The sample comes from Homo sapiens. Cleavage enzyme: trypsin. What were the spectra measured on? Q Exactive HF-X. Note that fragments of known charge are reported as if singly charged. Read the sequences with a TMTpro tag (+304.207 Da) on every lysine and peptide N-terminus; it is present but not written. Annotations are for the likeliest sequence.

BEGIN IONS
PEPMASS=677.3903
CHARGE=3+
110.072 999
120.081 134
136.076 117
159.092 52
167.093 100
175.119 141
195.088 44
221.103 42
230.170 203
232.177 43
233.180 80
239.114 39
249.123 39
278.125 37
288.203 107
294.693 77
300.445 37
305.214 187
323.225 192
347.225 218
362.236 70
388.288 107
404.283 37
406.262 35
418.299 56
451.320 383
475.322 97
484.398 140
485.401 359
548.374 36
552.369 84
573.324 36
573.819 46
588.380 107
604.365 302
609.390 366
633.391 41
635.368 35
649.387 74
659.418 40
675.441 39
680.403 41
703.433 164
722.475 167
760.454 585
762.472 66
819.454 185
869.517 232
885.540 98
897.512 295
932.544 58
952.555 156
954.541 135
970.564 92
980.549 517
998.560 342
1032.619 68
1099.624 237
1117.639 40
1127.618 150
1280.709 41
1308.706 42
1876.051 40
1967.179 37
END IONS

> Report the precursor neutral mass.
Mass (neutral) 2029.149 Da, computed as (m/z − 1.00728) × 3.

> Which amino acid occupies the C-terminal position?
That is lysine (K).

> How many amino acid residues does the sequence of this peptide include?
13 residues long.

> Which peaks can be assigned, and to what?
- 110.072: immonium H
- 760.454: b5
- 980.549: b7-H2O
- 451.320: y1
- 609.390: y3
- 998.560: b7
- 604.365: b3
- 897.512: b6
- 869.517: a6
- 305.214: intact tag
- 722.475: y4
- 703.433: b4
- 1127.618: b8-H2O
- 120.081: immonium F
- 136.076: immonium Y
- 167.093: GH-CO internal
- 885.540: y5
- 475.322: b2
- 970.564: a7
- 552.369: y2
- 362.236: b1
- 1032.619: y6
- 195.088: GH internal
- 221.103: HT-H2O internal
- 1308.706: b9
- 249.123: TF internal
- 239.114: HT internal
- 675.441: a4
- 573.324: b8²⁺

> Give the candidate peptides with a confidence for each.
GIEVGHTFYLGTK - 0.99

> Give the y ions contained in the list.
y1, y2, y3, y4, y5 and y6.

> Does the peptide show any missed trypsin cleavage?
It has none.